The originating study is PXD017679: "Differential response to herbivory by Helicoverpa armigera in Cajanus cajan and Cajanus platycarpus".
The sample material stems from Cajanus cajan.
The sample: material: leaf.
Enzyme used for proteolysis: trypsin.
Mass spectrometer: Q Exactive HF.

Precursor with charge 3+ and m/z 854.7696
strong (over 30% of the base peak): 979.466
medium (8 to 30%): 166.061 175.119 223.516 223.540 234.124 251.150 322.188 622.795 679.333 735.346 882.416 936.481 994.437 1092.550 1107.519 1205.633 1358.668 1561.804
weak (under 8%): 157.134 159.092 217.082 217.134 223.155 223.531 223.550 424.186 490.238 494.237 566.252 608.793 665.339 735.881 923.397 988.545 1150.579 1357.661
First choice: IHAWVQEHGGELIIPFSC(+57.02)ALER
Chance of being right: 90%
Monoisotopic mass: 2561.2849 Da | Share of listed intensity explained: 68% | Backbone bonds with an ion: 10 of 21 | Organism: Cajanus cajan | Measured neutral mass: 2561.287 Da
Fragment annotation: 175.119 [y1+]; 735.346 [y6+]; 882.416 [y7+]; 979.466 [y8+]; 490.238 [y8++]; 1092.550 [y9+]; 1205.633 [y10+]; 1561.804 [y14+]; 251.150 [b2+]; 322.188 [b3+]; 622.795 [b11++]; 1357.661 [b12+]; 679.333 [b12++]; 735.881 [b13++]; 223.155 [a2+]; 494.237 [internal VQEH]; 159.092 [W immonium]; 1358.668 [b12+ iso1]